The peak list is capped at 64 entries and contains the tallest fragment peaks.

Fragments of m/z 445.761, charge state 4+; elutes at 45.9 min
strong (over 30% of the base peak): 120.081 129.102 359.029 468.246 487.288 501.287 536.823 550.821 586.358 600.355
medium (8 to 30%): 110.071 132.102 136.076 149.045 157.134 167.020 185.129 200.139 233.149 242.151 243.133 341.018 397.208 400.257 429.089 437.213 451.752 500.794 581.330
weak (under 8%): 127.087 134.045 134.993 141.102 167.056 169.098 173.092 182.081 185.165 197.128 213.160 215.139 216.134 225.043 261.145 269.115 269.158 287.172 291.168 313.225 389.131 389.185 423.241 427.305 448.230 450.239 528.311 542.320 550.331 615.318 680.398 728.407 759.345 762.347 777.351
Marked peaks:
y1	182.081
y2	269.115
y3	397.208
y4	468.246
y5	581.330
y5(2+)	291.168
y6	680.398
b3	448.230
b6(2+)	423.241
b7(2+)	451.752
b8(2+)	501.287
b9(2+)	550.821
b10(2+)	600.355
y4-H2O	450.239
int. AKS	287.172
int. LAK	313.225
int. LAKS	400.257
Imm-Y	136.076
Rank 1: RYQLQRGVVVLAKSY
Reliability: high, 99%
Mods: none
Chemical formula: C81H134N24O21
Residues whose order the peaks leave open: R1-Q3, L4-R6

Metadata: The study covers Escherichia coli and Homo sapiens. Recorded for this sample: strain: A549; material: cells. Was there a digestion step? No, the peptides were measured without protease treatment. MS instrument: Orbitrap Exploris 480 | fragmentation: HCD.